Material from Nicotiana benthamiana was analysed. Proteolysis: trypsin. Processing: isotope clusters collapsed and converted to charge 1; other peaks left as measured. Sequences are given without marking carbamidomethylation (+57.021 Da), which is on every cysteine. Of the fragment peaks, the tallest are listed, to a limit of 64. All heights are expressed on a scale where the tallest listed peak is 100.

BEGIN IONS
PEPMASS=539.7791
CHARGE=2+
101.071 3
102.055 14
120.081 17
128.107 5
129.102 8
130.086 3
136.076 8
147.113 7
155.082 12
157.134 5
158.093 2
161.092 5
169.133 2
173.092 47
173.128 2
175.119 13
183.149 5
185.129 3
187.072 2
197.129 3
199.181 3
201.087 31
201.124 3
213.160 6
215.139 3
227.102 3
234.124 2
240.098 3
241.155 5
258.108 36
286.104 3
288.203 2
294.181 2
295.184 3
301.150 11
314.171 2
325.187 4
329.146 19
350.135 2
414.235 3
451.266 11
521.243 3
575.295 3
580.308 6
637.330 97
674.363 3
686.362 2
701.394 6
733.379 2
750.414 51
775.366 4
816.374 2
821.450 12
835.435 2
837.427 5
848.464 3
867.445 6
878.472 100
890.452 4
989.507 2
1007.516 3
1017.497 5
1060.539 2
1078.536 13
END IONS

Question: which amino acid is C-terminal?
Arginine [R].

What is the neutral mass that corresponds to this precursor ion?
That works out to 1077.544 Da: (m/z − 1.00728) × 2.

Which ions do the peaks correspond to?
175.119 y1 +R; 288.203 y2 +L; 451.266 y3 +Y; 580.308 y4 +E; 637.330 y5 +G; 750.414 y6 +I; 821.450 y7 +A; 878.472 y8 +G; 1007.516 y9 +E; 201.087 b2 +AE; 258.108 b3 +G; 329.146 b4 +A; 158.093 y1-NH3; 989.507 y9-H2O; 240.098 b3-H2O; 173.092 a2; 301.150 a4; 157.134 internal-AI-CO; 185.129 internal-AI; 187.072 internal-EG; 350.135 internal-GEY; 102.055 immonium E; 136.076 immonium Y

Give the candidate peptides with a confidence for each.
1) AEGAIGEYLR (99%)